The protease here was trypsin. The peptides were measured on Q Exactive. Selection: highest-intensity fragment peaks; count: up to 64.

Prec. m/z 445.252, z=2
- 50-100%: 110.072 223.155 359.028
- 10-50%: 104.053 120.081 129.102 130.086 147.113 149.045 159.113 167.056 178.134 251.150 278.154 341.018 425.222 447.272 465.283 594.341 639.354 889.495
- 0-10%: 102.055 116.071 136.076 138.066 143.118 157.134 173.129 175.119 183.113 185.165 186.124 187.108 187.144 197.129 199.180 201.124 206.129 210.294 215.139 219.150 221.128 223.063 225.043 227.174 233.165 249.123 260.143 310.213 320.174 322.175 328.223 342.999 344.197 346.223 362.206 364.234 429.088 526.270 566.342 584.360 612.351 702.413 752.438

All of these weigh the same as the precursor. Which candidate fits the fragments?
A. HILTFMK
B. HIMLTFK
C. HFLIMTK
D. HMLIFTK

Option: A; peptide: HILTFMK. The b and y ion matches total 10 for A, 4 for B, 2 for C and 2 for D.

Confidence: 99%
Annotated peaks: {"Imm-H": 110.072, "a(2)": 223.155, "Imm-F": 120.081, "y(1)": 147.113, "y(1)-H2O": 129.102, "b(2)": 251.150, "y(1)-NH3": 130.086, "Imm-M": 104.053, "y(2)": 278.154, "y(5)": 639.354, "prec": 889.495, "b(4)-H2O": 447.272, "b(4)": 465.283, "b(5)-H2O": 594.341, "y(3)": 425.222, "b(3)-H2O": 346.223, "y(6)": 752.438, "int. LTF-H2O": 344.197, "b(5)": 612.351, "y(4)": 526.270, "a(5)": 584.360, "int. LTF": 362.206, "b(3)": 364.234, "int. IL-CO": 199.180, "int. ILT-H2O": 310.213, "int. TF": 249.123, "y(2)-H2O": 260.143, "int. LT": 215.139, "int. LT-H2O": 197.129, "int. LT-CO": 187.144, "int. ILT": 328.223, "int. TF-CO": 221.128, "int. IL": 227.174}